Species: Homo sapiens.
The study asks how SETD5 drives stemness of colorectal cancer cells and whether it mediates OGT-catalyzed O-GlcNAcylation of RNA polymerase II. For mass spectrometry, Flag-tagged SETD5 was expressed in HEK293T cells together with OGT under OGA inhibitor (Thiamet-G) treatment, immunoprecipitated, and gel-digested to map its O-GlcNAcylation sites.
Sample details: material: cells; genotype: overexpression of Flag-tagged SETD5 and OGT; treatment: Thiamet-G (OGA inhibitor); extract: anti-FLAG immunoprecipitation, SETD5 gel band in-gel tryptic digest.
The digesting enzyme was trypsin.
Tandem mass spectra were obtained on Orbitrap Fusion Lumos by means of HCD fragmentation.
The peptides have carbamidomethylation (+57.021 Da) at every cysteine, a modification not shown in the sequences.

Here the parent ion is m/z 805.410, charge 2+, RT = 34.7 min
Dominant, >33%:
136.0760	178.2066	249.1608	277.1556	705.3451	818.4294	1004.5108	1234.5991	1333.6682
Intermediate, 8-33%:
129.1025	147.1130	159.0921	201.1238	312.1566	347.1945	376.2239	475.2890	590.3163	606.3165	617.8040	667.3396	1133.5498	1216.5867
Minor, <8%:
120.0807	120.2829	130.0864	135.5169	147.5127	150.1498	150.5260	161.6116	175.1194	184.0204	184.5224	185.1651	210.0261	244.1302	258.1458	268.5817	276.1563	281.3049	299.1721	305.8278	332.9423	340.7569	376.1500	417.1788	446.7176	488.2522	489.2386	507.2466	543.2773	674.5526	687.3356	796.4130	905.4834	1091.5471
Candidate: YLVTEWLN(deam)DKAEK (0.99)
Mods: deamidation on N8
Elemental formula: C74H112N16O24
Monoisotopic mass: 1608.8035 Da
Backbone bonds with an ion: 11 of 12
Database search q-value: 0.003
Protein match: Histone-lysine N-methyltransferase SETD5 (SETD5, Q9C0A6)
Protein's organism: Homo sapiens
Precursor neutral mass: 1608.805 Da
Residues whose order the peaks leave open: Y1-L2
What each peak is: 129.10 (y1-H2O) | 130.09 (y1-NH3) | 136.08 (immonium Y) | 147.11 (y1) | 159.09 (immonium W) | 201.12 (int VT) | 244.13 (int DK) | 249.16 (a2) | 258.15 (y2-H2O) | 276.16 (y2) | 277.16 (b2) | 347.19 (y3) | 376.22 (b3) | 417.18 (int TEW) | 475.29 (y4) | 590.32 (y5) | 606.32 (b5) | 617.80 (y10++) | 667.34 (y11++) | 687.34 (y6-H2O) | 705.35 (y6) | 796.41 (prec-H2O++) | 818.43 (y7) | 905.48 (b7) | 1004.51 (y8) | 1133.55 (y9) | 1216.59 (y10-H2O) | 1234.60 (y10) | 1333.67 (y11)